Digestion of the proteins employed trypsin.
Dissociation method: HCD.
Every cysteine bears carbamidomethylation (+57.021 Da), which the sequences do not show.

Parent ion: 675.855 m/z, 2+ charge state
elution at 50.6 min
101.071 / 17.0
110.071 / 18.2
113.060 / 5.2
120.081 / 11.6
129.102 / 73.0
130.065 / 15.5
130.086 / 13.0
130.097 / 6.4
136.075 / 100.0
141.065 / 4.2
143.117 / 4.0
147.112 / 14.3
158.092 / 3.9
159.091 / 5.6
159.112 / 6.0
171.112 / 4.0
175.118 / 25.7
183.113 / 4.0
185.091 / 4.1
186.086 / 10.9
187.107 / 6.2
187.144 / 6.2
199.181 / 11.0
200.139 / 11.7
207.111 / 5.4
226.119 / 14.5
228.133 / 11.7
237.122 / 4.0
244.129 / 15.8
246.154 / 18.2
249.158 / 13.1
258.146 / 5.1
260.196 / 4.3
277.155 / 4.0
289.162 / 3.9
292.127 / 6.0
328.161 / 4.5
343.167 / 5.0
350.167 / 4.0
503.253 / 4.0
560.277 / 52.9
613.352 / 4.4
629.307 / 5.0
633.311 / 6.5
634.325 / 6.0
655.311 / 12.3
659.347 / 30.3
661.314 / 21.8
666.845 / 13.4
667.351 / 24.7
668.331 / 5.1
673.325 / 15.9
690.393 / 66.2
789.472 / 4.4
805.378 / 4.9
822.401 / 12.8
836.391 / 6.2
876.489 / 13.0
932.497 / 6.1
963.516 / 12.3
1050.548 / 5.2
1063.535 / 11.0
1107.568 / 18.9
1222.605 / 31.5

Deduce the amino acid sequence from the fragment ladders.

A precursor at m/z 675.855 with charge 2+ means a neutral mass of 1349.695 Da.

The y-ion series, read from the C-terminus, with a start of 19.018 (water plus a proton):
y1 175.118: +156.100 = R
y2 246.154: +71.036 = A
y 690.393: +444.239 = an unread stretch
y 789.472: +99.079 = V
y 876.489: +87.017 = S
y 963.516: +87.027 = S
y 1050.548: +87.032 = S
y 1107.568: +57.020 = G
y 1222.605: +115.037 = D
Final y -> MH+: 128.10 = K

b series, read from the N-terminus, beginning at a proton (1.007):
b2 244.129: +243.122 = a gap consistent with D + K, or R + S
b 661.314: +417.185 = an unread stretch

Partial sequence: KDGSSSV(444.239 Da)AR.

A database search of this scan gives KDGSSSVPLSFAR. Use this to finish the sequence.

The gap of 444.239 is PLSF, calculated 444.237.
Total: 1349.694 Da calculated, 1349.695 Da from the precursor.

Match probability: 99%
Fragment ions:
690.393: y6
1222.605: y12
175.118: y1
667.351: prec-NH3++
661.314: b7
1107.568: y11
246.154: y2
244.129: b2
226.119: b2-H2O
666.845: prec-H2O++
876.489: y8
963.516: y9
120.081: imm. F
1050.548: y10
789.472: y7
158.092: y1-NH3